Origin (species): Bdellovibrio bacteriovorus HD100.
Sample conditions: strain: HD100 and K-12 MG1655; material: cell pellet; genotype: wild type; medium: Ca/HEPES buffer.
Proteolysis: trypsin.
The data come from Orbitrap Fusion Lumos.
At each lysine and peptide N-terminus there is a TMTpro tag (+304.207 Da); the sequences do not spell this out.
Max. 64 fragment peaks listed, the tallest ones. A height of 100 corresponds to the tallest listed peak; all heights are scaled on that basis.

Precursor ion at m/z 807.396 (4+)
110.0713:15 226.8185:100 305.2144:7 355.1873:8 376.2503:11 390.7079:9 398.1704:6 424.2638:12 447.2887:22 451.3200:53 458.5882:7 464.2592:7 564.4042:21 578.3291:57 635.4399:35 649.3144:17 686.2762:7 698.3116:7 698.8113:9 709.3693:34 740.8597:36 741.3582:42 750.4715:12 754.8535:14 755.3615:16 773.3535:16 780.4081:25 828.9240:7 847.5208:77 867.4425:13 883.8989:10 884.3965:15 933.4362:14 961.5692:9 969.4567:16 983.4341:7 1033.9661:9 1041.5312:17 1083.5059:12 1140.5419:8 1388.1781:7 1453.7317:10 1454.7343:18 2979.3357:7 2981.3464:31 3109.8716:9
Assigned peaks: 451.3200 -> y1 | 564.4042 -> y2 | 635.4399 -> y3 | 376.2503 -> b1 | 447.2887 -> b2 | 578.3291 -> b3 | 709.3693 -> b4 | 780.4081 -> b5 | 867.4425 -> b6 | 1083.5059 -> b8 | 1140.5419 -> b9 | 110.0713 -> imm H | 305.2144 -> intact tag
Peptide call: AAMMASSEGGM[+15.9949]DIEEVAEHNPNAIK 0.90
Mods: oxidation on M11 | Elemental formula: C122[13C]14H222N32[15N]4O47S3 | Share of listed intensity explained: 35% | Backbone bonds with an ion: 11 of 24 | Source protein: Succinate--CoA ligase [ADP-forming] subunit beta (sucC, A0A150WWC2) | Position in protein: 121-145 | Organism: Bdellovibrio bacteriovorus | Order taken from the database: S7-E8, G10-N22